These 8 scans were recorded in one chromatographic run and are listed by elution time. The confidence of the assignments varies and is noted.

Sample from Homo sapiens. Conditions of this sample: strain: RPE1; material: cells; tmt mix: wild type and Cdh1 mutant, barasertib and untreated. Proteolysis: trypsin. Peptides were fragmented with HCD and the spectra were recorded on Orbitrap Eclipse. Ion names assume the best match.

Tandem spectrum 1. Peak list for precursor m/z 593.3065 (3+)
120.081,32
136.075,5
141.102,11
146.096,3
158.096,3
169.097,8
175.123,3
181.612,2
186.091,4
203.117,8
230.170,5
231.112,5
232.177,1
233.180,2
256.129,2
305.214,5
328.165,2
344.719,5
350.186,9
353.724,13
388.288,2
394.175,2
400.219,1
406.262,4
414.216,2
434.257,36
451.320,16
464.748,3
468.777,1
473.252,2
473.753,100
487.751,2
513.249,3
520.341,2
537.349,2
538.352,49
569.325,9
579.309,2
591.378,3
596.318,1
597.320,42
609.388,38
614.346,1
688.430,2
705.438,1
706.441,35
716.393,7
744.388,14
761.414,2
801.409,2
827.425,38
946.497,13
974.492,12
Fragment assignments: [(120.081, "imm F"), (136.075, "imm Y"), (141.102, "int PA-CO"), (169.097, "int PA"), (256.129, "int PAS"), (305.214, "cleaved tag"), (344.719, "y4-H2O++"), (353.724, "y4++"), (406.262, "a1"), (434.257, "b1"), (451.320, "y1"), (468.777, "y6-H3PO4++"), (520.341, "y2-H2O"), (538.352, "y2"), (569.325, "a2"), (579.309, "b2-H2O"), (591.378, "y3-H2O"), (597.320, "b2"), (609.388, "y3"), (688.430, "y4-H2O"), (706.441, "y4"), (716.393, "a3"), (744.388, "b3"), (827.425, "b4-H3PO4"), (974.492, "b5-H3PO4")]
Peptide: (tmtpro)-EYFT(ph)FPASK(tmtpro)
ID confidence: confident, 99%
Mods: a TMTpro tag on the N-terminus, phosphorylation on T4 and a TMTpro tag on K9 | Error: -0.5 ppm | Explained intensity: 68% | Taxon: Homo sapiens

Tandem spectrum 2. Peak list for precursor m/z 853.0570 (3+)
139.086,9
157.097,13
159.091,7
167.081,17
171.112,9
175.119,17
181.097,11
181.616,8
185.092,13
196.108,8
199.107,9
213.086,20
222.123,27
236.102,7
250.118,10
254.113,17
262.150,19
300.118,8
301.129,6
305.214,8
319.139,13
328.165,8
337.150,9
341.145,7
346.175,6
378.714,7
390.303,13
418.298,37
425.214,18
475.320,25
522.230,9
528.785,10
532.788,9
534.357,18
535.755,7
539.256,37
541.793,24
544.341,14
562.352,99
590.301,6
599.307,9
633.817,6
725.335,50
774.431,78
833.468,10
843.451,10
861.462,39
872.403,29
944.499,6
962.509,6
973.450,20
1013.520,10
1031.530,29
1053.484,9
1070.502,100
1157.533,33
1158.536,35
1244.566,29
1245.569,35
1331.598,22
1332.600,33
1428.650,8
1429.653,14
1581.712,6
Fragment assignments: [(157.097, "int SP-CO"), (159.091, "imm W"), (167.081, "int SP-H2O"), (171.112, "int PT-CO"), (175.119, "y1"), (181.097, "int PT-H2O"), (185.092, "int SP"), (199.107, "int PT"), (213.086, "int PD"), (262.150, "y2"), (300.118, "int SPD"), (301.129, "int WN"), (305.214, "cleaved tag"), (328.165, "int PTF-H2O"), (346.175, "int PTF"), (390.303, "a1"), (418.298, "b1"), (425.214, "y3"), (475.320, "b2"), (522.230, "y4-NH3"), (534.357, "a3"), (535.755, "y8++"), (539.256, "y4"), (544.341, "b3-H2O"), (562.352, "b3"), (725.335, "y5"), (774.431, "b5"), (833.468, "a6"), (843.451, "b6-H2O"), (861.462, "b6"), (872.403, "y6"), (944.499, "b7-H2O"), (962.509, "b7"), (973.450, "y7"), (1031.530, "b8-H3PO4"), (1053.484, "y8-NH3"), (1070.502, "y8"), (1157.533, "y9"), (1158.536, "y9 M+1"), (1244.566, "y10"), (1245.569, "y10 M+1"), (1331.598, "y11"), (1332.600, "y11 M+1"), (1428.650, "y12"), (1429.653, "y12 M+1")]
Peptide: (tmtpro)-LGSPDSTS(ph)PSSSPTFWNYSR
ID confidence: confident, 98%
Mods: a TMTpro tag on the N-terminus and phosphorylation on S8 | Error: -0.1 ppm | Explained intensity: 84% | Taxon: Homo sapiens

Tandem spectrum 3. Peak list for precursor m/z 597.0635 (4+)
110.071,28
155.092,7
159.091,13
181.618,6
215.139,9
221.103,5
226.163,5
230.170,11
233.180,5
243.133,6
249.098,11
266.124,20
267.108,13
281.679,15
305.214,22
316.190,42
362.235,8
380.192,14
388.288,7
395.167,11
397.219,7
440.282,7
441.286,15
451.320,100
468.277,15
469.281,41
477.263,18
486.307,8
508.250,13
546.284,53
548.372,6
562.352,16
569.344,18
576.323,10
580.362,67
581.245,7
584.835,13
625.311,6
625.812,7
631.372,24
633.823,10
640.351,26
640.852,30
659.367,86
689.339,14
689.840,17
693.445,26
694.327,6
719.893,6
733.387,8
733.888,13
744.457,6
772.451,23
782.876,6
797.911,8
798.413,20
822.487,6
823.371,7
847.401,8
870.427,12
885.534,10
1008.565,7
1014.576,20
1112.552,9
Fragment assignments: [(110.071, "imm H"), (159.091, "imm W"), (215.139, "int LE-CO"), (226.163, "y1++"), (243.133, "int LE"), (249.098, "int EH-H2O"), (266.124, "int HQ"), (267.108, "int EH"), (281.679, "y2-H2O++"), (305.214, "cleaved tag"), (362.235, "b1"), (380.192, "int LEH"), (395.167, "int EHQ"), (451.320, "y1"), (477.263, "b2"), (508.250, "int LEHQ"), (546.284, "b3-H3PO4"), (562.352, "y2-H2O"), (576.323, "b8-H3PO4++"), (580.362, "y2"), (581.245, "int EHQW"), (625.311, "b8++"), (625.812, "b8++ M+1"), (640.351, "b9-H3PO4++"), (640.852, "b9-H3PO4++ M+1"), (659.367, "b4-H3PO4"), (689.339, "b9++"), (689.840, "b9++ M+1"), (693.445, "y3"), (733.387, "b10-H3PO4++"), (733.888, "b10-H3PO4++ M+1"), (772.451, "b5-H3PO4"), (797.911, "b11-H3PO4++"), (822.487, "y4"), (870.427, "b5"), (885.534, "b6-H3PO4"), (1008.565, "y5"), (1014.576, "b7-H3PO4"), (1112.552, "b7")]
Peptide: (tmtpro)-GDS(ph)LILEHQWELEK(tmtpro)
ID confidence: confident, 99%
Mods: a TMTpro tag on the N-terminus, phosphorylation on S3 and a TMTpro tag on K14 | Error: -1.1 ppm | Explained intensity: 72% | Taxon: Homo sapiens

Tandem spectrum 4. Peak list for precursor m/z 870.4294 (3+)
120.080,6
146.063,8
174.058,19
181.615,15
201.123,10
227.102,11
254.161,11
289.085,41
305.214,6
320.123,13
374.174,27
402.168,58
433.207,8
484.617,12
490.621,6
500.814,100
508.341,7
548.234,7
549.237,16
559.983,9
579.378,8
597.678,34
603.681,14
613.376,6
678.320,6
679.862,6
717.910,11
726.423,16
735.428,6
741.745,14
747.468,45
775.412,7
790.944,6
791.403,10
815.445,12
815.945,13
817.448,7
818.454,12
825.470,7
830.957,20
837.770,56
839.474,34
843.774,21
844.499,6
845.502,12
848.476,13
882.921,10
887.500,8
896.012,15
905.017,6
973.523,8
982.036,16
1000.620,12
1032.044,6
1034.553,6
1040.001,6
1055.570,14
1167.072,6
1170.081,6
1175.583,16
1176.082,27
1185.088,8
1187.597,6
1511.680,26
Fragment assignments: [(120.080, "imm F"), (146.063, "a1"), (174.058, "b1"), (227.102, "int PE"), (254.161, "int PR"), (289.085, "b2"), (305.214, "cleaved tag"), (320.123, "int FGD"), (374.174, "a3"), (402.168, "b3"), (433.207, "int DLFG"), (500.814, "y7++"), (508.341, "y2"), (549.237, "b4"), (579.378, "y3"), (613.376, "y9-H3PO4++"), (726.423, "y11-H3PO4++"), (747.468, "y5"), (775.412, "y11++"), (790.944, "y12-H3PO4++"), (837.770, "precursor-H3PO4+++"), (839.474, "y13-H3PO4++"), (882.921, "b15-H3PO4++"), (896.012, "y14-H3PO4++"), (982.036, "y16-H3PO4++"), (1000.620, "y7"), (1055.570, "y17-H3PO4++"), (1511.680, "b13-H3PO4")]
Peptide: (ac)-MDLFGDLPEPERS(ph)PRPAAGK(tmtpro)
ID confidence: confident, 99%
Mods: acetylation on the N-terminus, phosphorylation on S13 and a TMTpro tag on K20 | Error: -0.7 ppm | Explained intensity: 61% | Taxon: Homo sapiens

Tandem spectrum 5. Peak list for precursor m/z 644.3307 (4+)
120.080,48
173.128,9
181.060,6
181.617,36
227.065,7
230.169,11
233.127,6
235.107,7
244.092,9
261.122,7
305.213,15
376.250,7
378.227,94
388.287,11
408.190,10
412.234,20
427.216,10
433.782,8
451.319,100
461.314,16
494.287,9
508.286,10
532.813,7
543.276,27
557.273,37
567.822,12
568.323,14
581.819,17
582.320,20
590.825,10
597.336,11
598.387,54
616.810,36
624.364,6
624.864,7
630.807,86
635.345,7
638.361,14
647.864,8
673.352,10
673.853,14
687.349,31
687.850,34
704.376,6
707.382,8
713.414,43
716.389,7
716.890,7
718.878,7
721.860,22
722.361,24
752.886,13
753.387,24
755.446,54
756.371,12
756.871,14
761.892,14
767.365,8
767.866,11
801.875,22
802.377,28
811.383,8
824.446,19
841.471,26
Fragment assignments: [(120.080, "imm F"), (233.127, "int PY-CO"), (244.092, "int QD"), (261.122, "int PY"), (305.213, "cleaved tag"), (378.227, "b4-H3PO4++"), (408.190, "int PYF"), (412.234, "y4-H2O++"), (427.216, "b4++"), (451.319, "y1"), (461.314, "b1"), (508.286, "b6-H3PO4++"), (557.273, "b6++"), (581.819, "b7-H3PO4++"), (582.320, "b7-H3PO4++ M+1"), (598.387, "y2"), (630.807, "b7++"), (638.361, "b8-H3PO4++"), (687.349, "b8++"), (687.850, "b8++ M+1"), (713.414, "y3"), (755.446, "b4-H3PO4"), (761.892, "b10-H3PO4++"), (767.365, "b9++"), (767.866, "b9++ M+1"), (801.875, "b10-H2O++"), (802.377, "b10-H2O++ M+1"), (824.446, "y4-NH3"), (841.471, "y4")]
Peptide: (tmtpro)-RPNT(ph)PYFIC(cam)SIQDFK(tmtpro)
ID confidence: confident, 99%
Mods: a TMTpro tag on the N-terminus, phosphorylation on T4, carbamidomethylation on C9 and a TMTpro tag on K15 | Error: -2.4 ppm | Explained intensity: 66% | Taxon: Homo sapiens

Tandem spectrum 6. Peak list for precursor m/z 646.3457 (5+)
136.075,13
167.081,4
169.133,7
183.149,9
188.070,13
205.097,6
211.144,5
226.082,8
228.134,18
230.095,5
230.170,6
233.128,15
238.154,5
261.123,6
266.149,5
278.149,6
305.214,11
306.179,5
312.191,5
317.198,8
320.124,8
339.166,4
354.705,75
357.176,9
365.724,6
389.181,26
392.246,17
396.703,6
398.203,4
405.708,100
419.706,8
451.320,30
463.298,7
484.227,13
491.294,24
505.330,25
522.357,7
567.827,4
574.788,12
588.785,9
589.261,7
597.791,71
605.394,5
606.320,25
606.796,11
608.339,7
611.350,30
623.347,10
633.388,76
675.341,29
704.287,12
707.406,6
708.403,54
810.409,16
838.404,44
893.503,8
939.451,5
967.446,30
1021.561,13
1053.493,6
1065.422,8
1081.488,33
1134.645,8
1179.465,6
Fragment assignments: [(136.075, "imm Y"), (305.214, "cleaved tag"), (306.179, "y2++"), (312.191, "int PIT"), (354.705, "y3++"), (389.181, "int QPY"), (392.246, "b1"), (451.320, "y1"), (505.330, "b2"), (605.394, "a3"), (611.350, "y2"), (633.388, "b3"), (708.403, "y3"), (893.503, "b5"), (1021.561, "b6"), (1134.645, "b7")]
Peptide: (tmtpro)-SIQPYQIPITGPAAVTSQS(ph)PVPC(cam)K(tmtpro)
ID confidence: possible, 60%
Not ruled out: (tmtpro)-SIQPYQIPITGPAAVTS(ph)QSPVPC(cam)K(tmtpro), unlikely, 15%; (tmtpro)-SIQPYQIPITGPAAVT(ph)SQSPVPC(cam)K(tmtpro), unlikely, 5%; (tmtpro)-SIQPYQIPIT(ph)GPAAVTSQSPVPC(cam)K(tmtpro), unlikely, 5%
Positional isomers that this scan does not fully resolve.
Taxon: Homo sapiens

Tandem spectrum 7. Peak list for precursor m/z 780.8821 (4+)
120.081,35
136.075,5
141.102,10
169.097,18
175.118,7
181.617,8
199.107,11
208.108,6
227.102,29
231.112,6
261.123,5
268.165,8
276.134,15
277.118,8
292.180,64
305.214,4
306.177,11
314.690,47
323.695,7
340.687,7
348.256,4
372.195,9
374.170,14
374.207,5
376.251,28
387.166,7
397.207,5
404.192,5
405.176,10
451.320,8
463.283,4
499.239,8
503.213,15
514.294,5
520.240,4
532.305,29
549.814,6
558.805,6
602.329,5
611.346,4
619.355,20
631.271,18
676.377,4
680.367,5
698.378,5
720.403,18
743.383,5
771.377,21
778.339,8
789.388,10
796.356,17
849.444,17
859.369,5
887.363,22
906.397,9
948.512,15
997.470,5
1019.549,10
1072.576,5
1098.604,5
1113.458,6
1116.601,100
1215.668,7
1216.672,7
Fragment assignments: [(120.081, "imm F"), (136.075, "imm Y"), (141.102, "int PA-CO"), (169.097, "int PA"), (175.118, "y1"), (199.107, "int TP"), (227.102, "int PE"), (261.123, "int PY"), (268.165, "int VPA"), (276.134, "int QF"), (277.118, "int EF"), (305.214, "cleaved tag"), (348.256, "a1"), (374.170, "int PEF"), (374.207, "int PYL"), (376.251, "b1"), (387.166, "int FEQ-H2O"), (397.207, "int PAVE"), (404.192, "int QFQ"), (405.176, "int FEQ"), (463.283, "b2"), (503.213, "int PEFE"), (532.305, "b3-H3PO4"), (558.805, "y10++"), (602.329, "y5-NH3"), (619.355, "y5"), (631.271, "int PEFEQ"), (720.403, "y6"), (778.339, "int PEFEQF"), (789.388, "b5-H3PO4"), (849.444, "y7"), (859.369, "a5"), (887.363, "b5"), (948.512, "y8"), (1019.549, "y9"), (1113.458, "b7"), (1116.601, "y10"), (1215.668, "y11"), (1216.672, "y11 M+1")]
Peptide: (tmtpro)-ASS(ph)PC(cam)PEFEQFQIVPAVETPYLAR
ID confidence: confident, 98%
Mods: a TMTpro tag on the N-terminus, phosphorylation on S3 and carbamidomethylation on C5 | Error: -0.2 ppm | Explained intensity: 66% | Taxon: Homo sapiens

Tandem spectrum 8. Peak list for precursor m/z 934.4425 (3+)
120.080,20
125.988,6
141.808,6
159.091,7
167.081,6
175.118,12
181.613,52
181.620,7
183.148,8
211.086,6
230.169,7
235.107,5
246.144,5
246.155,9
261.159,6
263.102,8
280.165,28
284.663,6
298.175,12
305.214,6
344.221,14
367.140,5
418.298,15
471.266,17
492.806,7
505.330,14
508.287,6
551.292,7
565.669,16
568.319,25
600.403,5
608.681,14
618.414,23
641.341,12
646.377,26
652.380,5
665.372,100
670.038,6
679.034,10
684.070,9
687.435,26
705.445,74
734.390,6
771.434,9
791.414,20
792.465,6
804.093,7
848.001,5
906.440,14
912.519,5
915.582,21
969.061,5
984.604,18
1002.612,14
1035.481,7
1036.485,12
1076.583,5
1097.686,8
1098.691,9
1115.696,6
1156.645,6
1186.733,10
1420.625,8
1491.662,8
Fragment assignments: [(159.091, "imm W"), (175.118, "y1"), (246.155, "y2"), (280.165, "int LSP-H2O"), (284.663, "y5++"), (298.175, "int LSP"), (305.214, "cleaved tag"), (418.298, "b1"), (471.266, "y4"), (505.330, "b2"), (551.292, "y5-NH3"), (568.319, "y5"), (600.403, "b3-H2O"), (618.414, "b3"), (665.372, "y6"), (687.435, "b4-H2O"), (705.445, "b4"), (734.390, "y7-H3PO4"), (791.414, "y8-H3PO4"), (906.440, "y9-H3PO4"), (915.582, "b6"), (984.604, "b7-H2O"), (1002.612, "b7"), (1035.481, "y10-H3PO4"), (1097.686, "b8-H2O"), (1098.691, "b8-H2O M+1"), (1115.696, "b8"), (1186.733, "b9")]
Peptide: (tmtpro)-LSLSPISLAES(ph)WEDGS(ph)PPPQAR
ID confidence: confident, 99%
Mods: a TMTpro tag on the N-terminus, phosphorylation on S11 and phosphorylation on S16 | Error: +0.4 ppm | Explained intensity: 60% | Taxon: Homo sapiens